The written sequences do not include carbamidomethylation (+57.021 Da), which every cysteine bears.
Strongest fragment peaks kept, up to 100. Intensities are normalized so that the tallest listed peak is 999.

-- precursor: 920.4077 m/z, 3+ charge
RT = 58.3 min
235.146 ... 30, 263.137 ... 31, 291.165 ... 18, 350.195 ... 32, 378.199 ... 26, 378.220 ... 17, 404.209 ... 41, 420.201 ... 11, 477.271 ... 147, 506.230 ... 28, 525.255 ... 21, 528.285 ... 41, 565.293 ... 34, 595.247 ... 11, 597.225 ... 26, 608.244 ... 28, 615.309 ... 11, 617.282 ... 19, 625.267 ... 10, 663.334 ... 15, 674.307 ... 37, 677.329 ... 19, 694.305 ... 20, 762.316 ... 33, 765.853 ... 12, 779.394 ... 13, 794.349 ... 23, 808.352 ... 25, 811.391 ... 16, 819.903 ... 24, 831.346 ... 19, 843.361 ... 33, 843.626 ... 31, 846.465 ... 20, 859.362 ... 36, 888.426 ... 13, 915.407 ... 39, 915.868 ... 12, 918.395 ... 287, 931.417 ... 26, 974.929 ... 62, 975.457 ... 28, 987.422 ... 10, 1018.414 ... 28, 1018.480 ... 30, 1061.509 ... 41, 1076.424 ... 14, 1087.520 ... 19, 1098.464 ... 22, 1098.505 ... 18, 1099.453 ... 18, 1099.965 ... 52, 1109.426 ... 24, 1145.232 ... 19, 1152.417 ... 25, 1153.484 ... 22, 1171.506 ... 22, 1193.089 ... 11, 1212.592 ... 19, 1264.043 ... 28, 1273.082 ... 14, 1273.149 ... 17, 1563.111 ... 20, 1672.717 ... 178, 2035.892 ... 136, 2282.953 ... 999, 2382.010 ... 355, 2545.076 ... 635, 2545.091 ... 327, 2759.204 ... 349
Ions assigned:
291.165 → y3
420.201 → y4
663.334 → y6
1171.506 → y10
808.352 → y14^2
1672.717 → y15
918.395 → y16^2
974.929 → y17^2
2035.892 → y18
1098.464 → y19^2
2282.953 → y20
2382.010 → y21
2545.091 → y22
378.199 → b3
477.271 → b4
1087.520 → b9
1153.484 → y10-18
1264.043 → y22-18^2
2759.204 → prec
235.146 → internal-YV-28
263.137 → internal-YV
Best match: TIYVSCSLYGDESIGQCYKDEGSK
Probability correct: 0.99
Elemental formula: C117H179N29O44S2
Calculated mass: 2758.2102 Da
Mass error: -3.2 ppm
Explained intensity: 64%
Backbone bonds with an ion: 13 of 23
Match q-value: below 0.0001

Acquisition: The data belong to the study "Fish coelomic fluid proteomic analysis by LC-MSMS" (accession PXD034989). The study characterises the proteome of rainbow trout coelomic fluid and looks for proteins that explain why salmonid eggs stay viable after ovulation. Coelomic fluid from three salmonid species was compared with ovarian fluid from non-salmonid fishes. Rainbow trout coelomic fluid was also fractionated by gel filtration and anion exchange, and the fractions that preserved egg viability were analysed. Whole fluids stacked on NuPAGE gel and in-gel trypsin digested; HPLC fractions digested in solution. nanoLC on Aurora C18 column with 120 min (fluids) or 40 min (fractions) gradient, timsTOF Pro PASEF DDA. Proteins were proteolysed with trypsin. Tandem mass spectra were obtained on timsTOF Pro.